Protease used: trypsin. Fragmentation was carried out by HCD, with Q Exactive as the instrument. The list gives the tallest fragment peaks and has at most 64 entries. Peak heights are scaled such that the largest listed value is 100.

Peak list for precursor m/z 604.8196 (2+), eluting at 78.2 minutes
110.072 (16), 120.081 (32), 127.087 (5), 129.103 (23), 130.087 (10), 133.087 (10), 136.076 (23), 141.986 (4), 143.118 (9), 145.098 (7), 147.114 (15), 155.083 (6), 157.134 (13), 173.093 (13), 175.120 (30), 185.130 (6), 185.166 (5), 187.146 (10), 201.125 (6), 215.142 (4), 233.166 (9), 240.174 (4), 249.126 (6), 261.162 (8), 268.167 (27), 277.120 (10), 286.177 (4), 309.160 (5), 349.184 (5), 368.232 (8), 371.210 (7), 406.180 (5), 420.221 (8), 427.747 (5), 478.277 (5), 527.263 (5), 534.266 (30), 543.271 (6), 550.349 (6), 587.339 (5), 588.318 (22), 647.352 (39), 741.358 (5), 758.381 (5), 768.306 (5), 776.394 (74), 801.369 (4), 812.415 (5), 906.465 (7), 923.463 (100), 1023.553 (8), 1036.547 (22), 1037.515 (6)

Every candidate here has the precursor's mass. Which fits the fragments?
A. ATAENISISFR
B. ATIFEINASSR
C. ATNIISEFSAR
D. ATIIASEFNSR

Final answer: B, ATIFEINASSR. Matching the b and y ions to the spectrum gives 3 for A, 10 for B, 3 for C and 5 for D.

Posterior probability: 99%
Identified fragments:
  923.46 y8
  776.39 y7
  647.35 y6
  120.08 imm F
  175.12 y1
  534.27 y5
  268.17 b3-H2O
  1036.55 y9
  173.09 b2
  187.15 TI-CO internal
  277.12 FE internal
  233.17 IF-CO internal
  420.22 y4
  261.16 IF internal
  145.10 a2
  155.08 b2-H2O
  249.13 FE-CO internal
  349.18 y3
  758.38 y7-H2O
  286.18 b3
  215.14 TI internal